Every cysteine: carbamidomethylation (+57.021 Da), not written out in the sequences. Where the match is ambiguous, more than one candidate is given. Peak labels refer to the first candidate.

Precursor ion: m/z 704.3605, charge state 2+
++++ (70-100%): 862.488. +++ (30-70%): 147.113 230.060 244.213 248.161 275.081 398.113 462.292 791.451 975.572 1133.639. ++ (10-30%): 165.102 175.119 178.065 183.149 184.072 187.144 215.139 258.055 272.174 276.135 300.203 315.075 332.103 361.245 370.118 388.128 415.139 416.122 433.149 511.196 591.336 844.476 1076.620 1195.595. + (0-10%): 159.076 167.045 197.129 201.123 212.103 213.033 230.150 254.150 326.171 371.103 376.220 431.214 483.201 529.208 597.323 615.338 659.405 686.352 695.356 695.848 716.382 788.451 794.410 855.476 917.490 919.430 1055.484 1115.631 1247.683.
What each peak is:
862.488	y8
975.572	y9
791.451	y7
1133.639	y11
275.081	b2
462.292	y4
248.161	y2
147.113	y1
332.103	b3
258.055	b2-NH3
415.139	b4-H2O
591.336	y5
1076.620	y10
187.144	int. TL-CO
416.122	b4-NH3
361.245	y3
215.139	int. TL
315.075	b3-NH3
433.149	b4
844.476	y8-H2O
159.076	int. GT
695.848	parent-NH3 2+
201.123	int. SI
1115.631	y11-H2O
615.338	y12-H2O 2+
695.356	parent-H2O 2+
230.150	y2-H2O
1247.683	y12
529.208	b5-NH3
431.214	int. SIET
197.129	int. TL-H2O
Sequence: CNGTLASIETLTK (confidence 0.99)
Mods: only the fixed ones | Formula: C58H102N16O22S | Precursor error: -0.8 ppm | Matched intensity: 63% | Bond coverage: 11 of 12 | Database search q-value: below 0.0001 | From protein: Triosephosphate isomerase (TPI, O02611) | Order not fixed by the main ion series: S7-I8

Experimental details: Organism: Entamoeba histolytica HM-1:IMSS. Conditions of this sample: strain: HM-1:IMSS; material: trophozoites; genotype: HA-EhRacM overexpression; treatment: DSP crosslinking; medium: BIS medium; extract: anti-HA co-immunoprecipitation eluate. Protease for the digest: trypsin. Mass spectrometer: Orbitrap Fusion Lumos.